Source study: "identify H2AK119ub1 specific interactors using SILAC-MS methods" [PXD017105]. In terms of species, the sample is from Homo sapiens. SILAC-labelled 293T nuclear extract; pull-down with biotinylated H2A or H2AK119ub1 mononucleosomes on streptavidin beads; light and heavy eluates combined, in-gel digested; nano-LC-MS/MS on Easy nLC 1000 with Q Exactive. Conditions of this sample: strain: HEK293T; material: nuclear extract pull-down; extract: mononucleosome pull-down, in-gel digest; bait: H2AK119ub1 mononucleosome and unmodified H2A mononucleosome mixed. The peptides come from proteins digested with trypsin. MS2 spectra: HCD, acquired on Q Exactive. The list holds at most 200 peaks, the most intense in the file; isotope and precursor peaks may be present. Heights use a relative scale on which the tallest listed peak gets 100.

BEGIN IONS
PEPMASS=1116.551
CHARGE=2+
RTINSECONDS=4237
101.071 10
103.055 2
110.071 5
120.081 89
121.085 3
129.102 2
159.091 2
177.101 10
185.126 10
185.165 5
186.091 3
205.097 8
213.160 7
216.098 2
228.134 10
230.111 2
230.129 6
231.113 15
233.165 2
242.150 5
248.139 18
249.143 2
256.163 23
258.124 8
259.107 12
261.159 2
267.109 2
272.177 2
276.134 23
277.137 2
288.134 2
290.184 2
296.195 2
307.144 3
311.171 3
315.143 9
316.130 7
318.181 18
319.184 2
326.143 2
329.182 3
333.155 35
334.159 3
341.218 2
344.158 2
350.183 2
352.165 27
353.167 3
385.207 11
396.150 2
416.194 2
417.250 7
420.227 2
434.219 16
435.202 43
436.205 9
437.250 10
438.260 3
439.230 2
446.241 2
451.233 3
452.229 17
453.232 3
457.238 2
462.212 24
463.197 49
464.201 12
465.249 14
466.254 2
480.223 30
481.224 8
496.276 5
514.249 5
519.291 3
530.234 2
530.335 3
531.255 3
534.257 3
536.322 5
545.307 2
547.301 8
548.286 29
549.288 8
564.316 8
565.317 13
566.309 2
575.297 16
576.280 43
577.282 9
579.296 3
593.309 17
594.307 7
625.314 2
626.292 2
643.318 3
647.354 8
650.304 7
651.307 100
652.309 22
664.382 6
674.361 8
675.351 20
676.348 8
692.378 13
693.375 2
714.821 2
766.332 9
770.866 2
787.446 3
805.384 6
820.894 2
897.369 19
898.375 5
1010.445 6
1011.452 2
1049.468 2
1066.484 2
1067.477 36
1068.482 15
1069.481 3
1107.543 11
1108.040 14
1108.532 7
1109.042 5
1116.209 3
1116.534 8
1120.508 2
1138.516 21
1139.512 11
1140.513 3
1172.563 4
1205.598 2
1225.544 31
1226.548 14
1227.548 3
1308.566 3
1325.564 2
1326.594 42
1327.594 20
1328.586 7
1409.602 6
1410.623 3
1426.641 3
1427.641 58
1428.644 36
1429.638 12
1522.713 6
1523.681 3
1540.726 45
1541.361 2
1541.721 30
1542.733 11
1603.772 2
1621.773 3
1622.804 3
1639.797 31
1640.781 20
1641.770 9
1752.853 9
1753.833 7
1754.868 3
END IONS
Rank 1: QFGFIVLTTSAGIMDHEEAR(+10.01), 99%
Mods: a heavy SILAC label on R20
Molecular formula: C92[13C]6H152N22[15N]4O31S
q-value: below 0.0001
Organism: Homo sapiens
Residues whose order the peaks leave open: Q1-F2, G12-I13
Marked peaks: 185.126: y1 +R(+10.01); 256.163: y2 +A; 385.207: y3 +E; 514.249: y4 +E; 651.307: y5 +H; 766.332: y6 +D; 897.369: y7 +M; 1067.477: y9 +GI; 1138.516: y10 +A; 1225.544: y11 +S; 1326.594: y12 +T; 1427.641: y13 +T; 1540.726: y14 +L; 770.866: y14^2+; 1639.797: y15 +V; 276.134: b2 +QF; 333.155: b3 +G; 480.223: b4 +F; 593.309: b5 +I; 692.378: b6 +V; 1049.468: y9-H2O; 1120.508: y10-H2O; 1410.623: y13-NH3; 1522.713: y14-H2O; 1621.773: y15-H2O; 258.124: b2-H2O; 259.107: b2-NH3; 315.143: b3-H2O; 316.130: b3-NH3; 462.212: b4-H2O; 463.197: b4-NH3; 575.297: b5-H2O; 576.280: b5-NH3; 674.361: b6-H2O; 675.351: b6-NH3; 787.446: b7-H2O; 101.071: a1; 248.139: a2; 452.229: a4; 664.382: a6; 1107.543: p-H2O^2+; 177.101: int FG-CO; 185.165: int IV-CO; 205.097: int FG; 213.160: int IV; 216.098: int SAG; 233.165: int FI-CO; 242.150: int AGI; 261.159: int FI; 267.109: int HE; 318.181: int GFI; 329.182: int SAGI; 352.165: int FGF; 396.150: int HEE; 417.250: int GFIV; 465.249: int FGFI; 110.071: imm(H); 120.081: imm(F); 121.085: imm(F) isotope; 249.143: a2 isotope; 277.137: b2 isotope; 319.184: int GFI isotope; 334.159: b3 isotope; 353.167: int FGF isotope; 453.232: a4 isotope; 464.201: b4-NH3 isotope; 466.254: int FGFI isotope; 481.224: b4 isotope; 577.282: b5-NH3 isotope; 594.307: b5 isotope; 652.309: y5 isotope; 693.375: b6 isotope; 898.375: y7 isotope; 1068.482: y9 isotope; 1069.481: y9 2nd isotope; 1108.040: p-H2O^2+ isotope; 1108.532: p-H2O^2+ 2nd isotope; 1109.042: p-H2O^2+ 3rd isotope; 1139.512: y10 isotope; 1140.513: y10 2nd isotope; 1226.548: y11 isotope; 1227.548: y11 2nd isotope; 1327.594: y12 isotope; 1328.586: y12 2nd isotope; 1428.644: y13 isotope; 1429.638: y13 2nd isotope; 1541.721: y14 isotope; 1542.733: y14 2nd isotope